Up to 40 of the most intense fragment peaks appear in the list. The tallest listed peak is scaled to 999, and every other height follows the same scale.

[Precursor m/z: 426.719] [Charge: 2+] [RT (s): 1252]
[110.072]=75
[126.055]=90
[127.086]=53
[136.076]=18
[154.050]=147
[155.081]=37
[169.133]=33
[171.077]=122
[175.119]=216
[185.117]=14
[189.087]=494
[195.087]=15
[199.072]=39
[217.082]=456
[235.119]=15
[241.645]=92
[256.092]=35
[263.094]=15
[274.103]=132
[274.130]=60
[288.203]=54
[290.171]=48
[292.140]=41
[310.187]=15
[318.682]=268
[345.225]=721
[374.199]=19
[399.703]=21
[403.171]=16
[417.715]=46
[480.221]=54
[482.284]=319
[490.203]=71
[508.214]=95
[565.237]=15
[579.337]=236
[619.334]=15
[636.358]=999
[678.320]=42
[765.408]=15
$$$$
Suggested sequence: SEGPHGLR (confidence 0.99)
PTMs: none
Formula: C35H57N13O12
Calculated monoisotopic mass: 851.4250 Da
Matched intensity: 89%
Species: Homo sapiens
Precursor neutral mass: 851.423 Da
Fragment assignments: 175.119 y1, 288.203 y2, 345.225 y3, 482.284 y4, 241.645 y4(2+), 579.337 y5, 290.171 y5(2+), 636.358 y6, 318.682 y6(2+), 217.082 b2, 274.103 b3, 508.214 b5, 565.237 b6, 678.320 b7, 619.334 y6-NH3, 374.199 y7-H2O(2+), 199.072 b2-H2O, 256.092 b3-H2O, 490.203 b5-H2O, 189.087 a2, 480.221 a5, 417.715 precursor-H2O(2+), 127.086 int GP-CO, 155.081 int GP, 195.087 int HG, 235.119 int PH, 292.140 int GPH, 110.072 imm. H

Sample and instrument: The sample is from Homo sapiens. Fragmentation used: HCD.